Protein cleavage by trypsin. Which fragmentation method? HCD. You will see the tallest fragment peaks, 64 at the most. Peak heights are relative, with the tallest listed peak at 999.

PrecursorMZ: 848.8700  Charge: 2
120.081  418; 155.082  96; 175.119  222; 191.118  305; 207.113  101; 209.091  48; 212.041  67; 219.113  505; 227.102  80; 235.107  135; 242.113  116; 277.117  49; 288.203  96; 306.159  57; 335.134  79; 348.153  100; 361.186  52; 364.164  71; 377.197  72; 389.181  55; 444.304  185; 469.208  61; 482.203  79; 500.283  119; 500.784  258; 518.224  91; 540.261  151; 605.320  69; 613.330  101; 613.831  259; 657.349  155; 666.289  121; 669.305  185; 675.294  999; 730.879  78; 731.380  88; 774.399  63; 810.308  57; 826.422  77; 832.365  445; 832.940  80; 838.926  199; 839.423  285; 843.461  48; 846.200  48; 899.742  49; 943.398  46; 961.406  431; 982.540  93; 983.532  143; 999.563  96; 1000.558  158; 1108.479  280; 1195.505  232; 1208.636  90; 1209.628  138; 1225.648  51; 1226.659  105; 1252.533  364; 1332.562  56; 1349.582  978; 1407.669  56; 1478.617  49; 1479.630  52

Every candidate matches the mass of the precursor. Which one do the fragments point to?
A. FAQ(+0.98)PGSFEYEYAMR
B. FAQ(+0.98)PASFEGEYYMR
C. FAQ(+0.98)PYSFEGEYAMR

A
Tally of matched b and y ions: 15 for A, 8 for B and 11 for C.

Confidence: 99%
Labelled peaks: 175.119 y1; 306.159 y2; 377.197 y3; 540.261 y4; 669.305 y5; 832.365 y6; 961.406 y7; 1108.479 y8; 1195.505 y9; 1252.533 y10; 1349.582 y11; 675.294 y11 2+; 1478.617 y12; 219.113 b2; 348.153 b3; 943.398 y7-H2O; 1332.562 y11-NH3; 666.289 y11-H2O 2+; 191.118 a2; 155.082 internal PG; 207.113 internal SF-CO; 227.102 internal Q(+0.98)P; 235.107 internal SF; 242.113 internal PGS; 277.117 internal FE; 389.181 internal PGSF; 518.224 internal PGSFE; 120.081 immonium F; 1479.630 y12 isotope